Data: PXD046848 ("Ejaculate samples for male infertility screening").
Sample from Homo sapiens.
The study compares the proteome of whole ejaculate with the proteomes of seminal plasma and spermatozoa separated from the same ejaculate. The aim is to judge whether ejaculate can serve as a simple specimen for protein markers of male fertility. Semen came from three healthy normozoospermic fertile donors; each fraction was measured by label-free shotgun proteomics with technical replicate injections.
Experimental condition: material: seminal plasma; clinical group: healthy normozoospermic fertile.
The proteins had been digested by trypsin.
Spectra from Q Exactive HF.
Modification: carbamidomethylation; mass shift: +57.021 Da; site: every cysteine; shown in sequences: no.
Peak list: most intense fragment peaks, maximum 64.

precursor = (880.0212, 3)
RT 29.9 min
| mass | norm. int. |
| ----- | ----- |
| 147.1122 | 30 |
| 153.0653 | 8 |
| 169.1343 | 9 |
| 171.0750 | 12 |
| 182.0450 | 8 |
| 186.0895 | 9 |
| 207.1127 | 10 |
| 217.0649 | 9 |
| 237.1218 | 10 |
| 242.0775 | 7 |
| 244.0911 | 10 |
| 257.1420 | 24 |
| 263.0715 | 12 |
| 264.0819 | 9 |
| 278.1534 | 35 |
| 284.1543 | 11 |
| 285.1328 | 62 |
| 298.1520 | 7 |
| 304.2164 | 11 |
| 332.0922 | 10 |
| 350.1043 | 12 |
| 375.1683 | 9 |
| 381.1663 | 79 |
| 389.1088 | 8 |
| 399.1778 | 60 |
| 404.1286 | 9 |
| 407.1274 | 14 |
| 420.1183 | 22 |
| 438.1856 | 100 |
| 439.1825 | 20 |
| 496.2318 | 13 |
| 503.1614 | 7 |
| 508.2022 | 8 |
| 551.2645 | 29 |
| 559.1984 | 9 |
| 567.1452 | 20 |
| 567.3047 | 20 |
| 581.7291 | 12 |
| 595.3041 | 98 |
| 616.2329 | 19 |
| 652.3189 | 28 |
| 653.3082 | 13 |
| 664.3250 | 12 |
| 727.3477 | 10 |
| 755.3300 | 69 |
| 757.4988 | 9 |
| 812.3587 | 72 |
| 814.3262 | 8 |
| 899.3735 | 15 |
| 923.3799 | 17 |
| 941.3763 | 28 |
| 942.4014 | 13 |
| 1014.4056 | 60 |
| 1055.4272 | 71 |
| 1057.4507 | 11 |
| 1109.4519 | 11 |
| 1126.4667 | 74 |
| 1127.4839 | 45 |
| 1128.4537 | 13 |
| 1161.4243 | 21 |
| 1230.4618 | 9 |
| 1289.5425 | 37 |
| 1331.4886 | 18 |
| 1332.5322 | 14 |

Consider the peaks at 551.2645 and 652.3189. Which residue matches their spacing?
The gap equals 101.0544 and corresponds to threonine (T), which has a residue mass of 101.0477.

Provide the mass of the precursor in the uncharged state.
Multiplying (m/z − 1.00728) by 3 gives a neutral mass of 2637.042 Da.

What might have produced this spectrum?
HFNPVCGSDM(+15.99)STYANECTLCMK [99%]

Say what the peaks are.
147.1122 y1 +K
278.1534 y2 +M
438.1856 y3 +C
551.2645 y4 +L
652.3189 y5 +T
941.3763 y7 +EC
1055.4272 y8 +N
1126.4667 y9 +A
1289.5425 y10 +Y
285.1328 b2 +HF
399.1778 b3 +N
496.2318 b4 +P
595.3041 b5 +V
298.1520 b5(2+)
755.3300 b6 +C
812.3587 b7 +G
899.3735 b8 +S
1014.4056 b9 +D
1161.4243 b10 +M(+15.99)
923.3799 y7-H2O
1109.4519 y9-NH3
381.1663 b3-H2O
1230.4618 b11-H2O
616.2329 b11-NH3(2+)
1331.4886 b12-H2O
257.1420 a2
567.3047 a5
244.0911 int NE
263.0715 int DM(+15.99)
375.1683 int CTL
420.1183 int CGSD